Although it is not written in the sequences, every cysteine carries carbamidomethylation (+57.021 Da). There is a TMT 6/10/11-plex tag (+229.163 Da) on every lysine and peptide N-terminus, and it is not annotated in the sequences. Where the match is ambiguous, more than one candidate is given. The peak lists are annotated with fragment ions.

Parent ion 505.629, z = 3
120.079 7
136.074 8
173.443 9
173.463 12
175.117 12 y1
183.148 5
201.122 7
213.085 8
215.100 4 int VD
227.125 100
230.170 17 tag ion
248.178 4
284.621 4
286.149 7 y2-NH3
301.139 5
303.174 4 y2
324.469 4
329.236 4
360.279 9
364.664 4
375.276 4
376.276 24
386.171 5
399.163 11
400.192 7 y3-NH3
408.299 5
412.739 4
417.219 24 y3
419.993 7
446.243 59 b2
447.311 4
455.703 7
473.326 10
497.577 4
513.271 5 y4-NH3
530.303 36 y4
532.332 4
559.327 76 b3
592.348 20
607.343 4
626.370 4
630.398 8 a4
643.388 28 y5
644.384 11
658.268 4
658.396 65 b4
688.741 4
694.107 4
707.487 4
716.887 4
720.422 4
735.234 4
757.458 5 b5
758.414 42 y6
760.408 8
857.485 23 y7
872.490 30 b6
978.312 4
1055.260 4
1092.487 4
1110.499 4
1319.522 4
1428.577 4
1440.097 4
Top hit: TDLVVDLLNQR [confident, 99%]
Matched intensity: 54%
Backbone bonds with an ion: 9 of 10
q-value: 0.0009
Source protein: Serine carboxypeptidase-like 50 (SCPL50, Q9M9Q6)
Residues the ladder does not order: T1-D2

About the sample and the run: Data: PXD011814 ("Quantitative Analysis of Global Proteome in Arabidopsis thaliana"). Biological source: Arabidopsis thaliana. Experimental condition: material: seedling. Peptides were generated by digestion with trypsin. Instrument used: Q Exactive. Fragmentation used: HCD.